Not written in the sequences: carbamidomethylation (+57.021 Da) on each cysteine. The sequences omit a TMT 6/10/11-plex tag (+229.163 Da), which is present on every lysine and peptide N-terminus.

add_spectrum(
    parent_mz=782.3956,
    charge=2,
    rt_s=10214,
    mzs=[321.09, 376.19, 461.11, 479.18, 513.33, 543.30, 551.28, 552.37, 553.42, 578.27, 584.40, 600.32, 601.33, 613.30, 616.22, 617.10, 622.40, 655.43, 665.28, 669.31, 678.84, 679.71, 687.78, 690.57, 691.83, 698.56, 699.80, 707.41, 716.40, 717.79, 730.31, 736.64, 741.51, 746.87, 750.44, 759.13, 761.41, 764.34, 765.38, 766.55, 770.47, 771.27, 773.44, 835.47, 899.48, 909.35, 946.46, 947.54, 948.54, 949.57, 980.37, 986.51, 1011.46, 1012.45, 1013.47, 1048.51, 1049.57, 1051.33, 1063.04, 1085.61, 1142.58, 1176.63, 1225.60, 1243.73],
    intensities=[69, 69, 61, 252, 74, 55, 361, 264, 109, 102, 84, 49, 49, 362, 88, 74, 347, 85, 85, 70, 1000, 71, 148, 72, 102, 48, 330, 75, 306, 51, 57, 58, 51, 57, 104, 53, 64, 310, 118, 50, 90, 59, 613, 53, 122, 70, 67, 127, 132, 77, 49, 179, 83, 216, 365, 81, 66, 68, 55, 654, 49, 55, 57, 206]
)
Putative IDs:
#1 GILAADESVGTMGN - 99%
PTMs: only the fixed ones | Elemental formula: C62[13C]4H111N16[15N]O24S | Precursor error: -3.0 ppm | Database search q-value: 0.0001 | Protein match: Fructose-bisphosphate aldolase B (Aldob, P00884) | Protein positions: 29-42 | Peptide ends: one end was not made by the enzyme
Fragment matches: 321.09 = y3 | 461.11 = y5-18 | 479.18 = y5 | 513.33 = b3 | 578.27 = y6 | 584.40 = b4 | 655.43 = b5 | 665.28 = y7 | 770.47 = b6 | 773.44 = prec-18(2+) | 899.48 = b7 | 909.35 = y9 | 980.37 = y10 | 986.51 = b8 | 1085.61 = b9 | 1142.58 = b10 | 1225.60 = b11-18 | 1243.73 = b11

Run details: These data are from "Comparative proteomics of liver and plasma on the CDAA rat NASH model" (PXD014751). Sample from Rattus norvegicus. Experimental condition: strain: Han Wistar (RjHan:WI); time: 12 weeks on diet; diet: CDAA and CSAA animals mixed in one TMT plex. Proteins were proteolysed with trypsin. For these measurements the instrument was Orbitrap Fusion Lumos and fragmentation was done by CID. Fragment masses are of low resolution, good to about 0.5 m/z.